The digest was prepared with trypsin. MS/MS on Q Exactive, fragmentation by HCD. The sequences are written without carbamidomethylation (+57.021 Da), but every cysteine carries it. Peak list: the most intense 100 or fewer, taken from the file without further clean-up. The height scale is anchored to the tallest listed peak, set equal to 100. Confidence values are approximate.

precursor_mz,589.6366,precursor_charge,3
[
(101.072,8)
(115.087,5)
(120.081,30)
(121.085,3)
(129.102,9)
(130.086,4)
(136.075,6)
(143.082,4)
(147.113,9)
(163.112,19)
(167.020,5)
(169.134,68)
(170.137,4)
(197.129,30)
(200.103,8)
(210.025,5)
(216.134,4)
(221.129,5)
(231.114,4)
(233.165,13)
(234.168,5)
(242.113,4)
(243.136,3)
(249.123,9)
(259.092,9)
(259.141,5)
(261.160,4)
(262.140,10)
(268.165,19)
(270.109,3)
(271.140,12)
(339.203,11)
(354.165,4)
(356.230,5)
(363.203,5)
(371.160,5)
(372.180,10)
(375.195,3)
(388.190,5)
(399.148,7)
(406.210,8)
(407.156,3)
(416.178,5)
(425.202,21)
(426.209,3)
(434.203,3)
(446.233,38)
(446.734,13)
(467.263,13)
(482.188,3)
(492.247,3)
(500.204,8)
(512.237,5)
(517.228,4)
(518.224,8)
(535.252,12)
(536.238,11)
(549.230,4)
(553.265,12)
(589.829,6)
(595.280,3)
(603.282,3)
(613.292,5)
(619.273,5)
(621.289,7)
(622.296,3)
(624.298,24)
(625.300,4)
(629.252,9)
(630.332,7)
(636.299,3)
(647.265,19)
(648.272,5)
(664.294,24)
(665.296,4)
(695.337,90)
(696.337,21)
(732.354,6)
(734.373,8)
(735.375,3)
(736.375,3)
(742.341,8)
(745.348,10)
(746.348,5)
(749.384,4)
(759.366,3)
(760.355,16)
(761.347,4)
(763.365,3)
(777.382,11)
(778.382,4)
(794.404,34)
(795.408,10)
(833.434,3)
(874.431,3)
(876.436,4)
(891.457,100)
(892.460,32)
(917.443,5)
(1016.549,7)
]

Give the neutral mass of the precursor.
The calculation (m/z − 1.00728) × 3 returns 1765.888 Da.

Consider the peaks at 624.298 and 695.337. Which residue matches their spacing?
The peaks are 71.039 apart, matching alanine (A) with residue mass 71.037.

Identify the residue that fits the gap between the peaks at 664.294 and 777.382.
For a gap of 113.088, the match is leucine or isoleucine (L/I), with residue mass 113.084.

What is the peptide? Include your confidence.
  FTR[Deamidated]EEIVPVAAQYDK - 90%

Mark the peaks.
immonium Q 101.072; internal AA-CO 115.087; immonium F 120.081; immonium F isotope 121.085; y1-H2O 129.102; y1-NH3 130.086; immonium Y 136.075; internal AA 143.082; y1 147.113; internal VP-CO 169.134; internal VP-CO isotope 170.137; internal VP 197.129; internal AQ 200.103; a2 221.129; b2-H2O 231.114; internal EI 243.136; b2 249.123; internal EE 259.092; internal TR[Deamidated] 259.141; y2 262.140; internal PVA 268.165; internal AAQ 271.140; internal PVAA 339.203; internal EEI-H2O 354.165; internal EEI 372.180; b3 406.210; internal QYD 407.156; internal R[Deamidated]EE 416.178; y3 425.202; y3 isotope 426.209; internal AAQY 434.203; y8^2 446.233; y8^2 isotope 446.734; internal PVAAQ 467.263; internal TR[Deamidated]EE 517.228; b4-NH3 518.224; b4 535.252; y4-NH3 536.238; y4 553.265; y5 624.298; y5 isotope 625.300; a5 636.299; b5-NH3 647.265; b5-NH3 isotope 648.272; b5 664.294; b5 isotope 665.296; y6 695.337; y6 isotope 696.337; a6 749.384; b6-H2O 759.366; b6-NH3 760.355; b6 777.382; b6 isotope 778.382; y7 794.404; y7 isotope 795.408; y8-NH3 874.431; y8 891.457; y8 isotope 892.460

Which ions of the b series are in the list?
b2, b3, b4, b5 and b6.

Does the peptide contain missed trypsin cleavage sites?
There are none.

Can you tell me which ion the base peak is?
At m/z 891.457 the ion is y8, which denotes the last 8 residues (PVAAQYDK), charge 1+.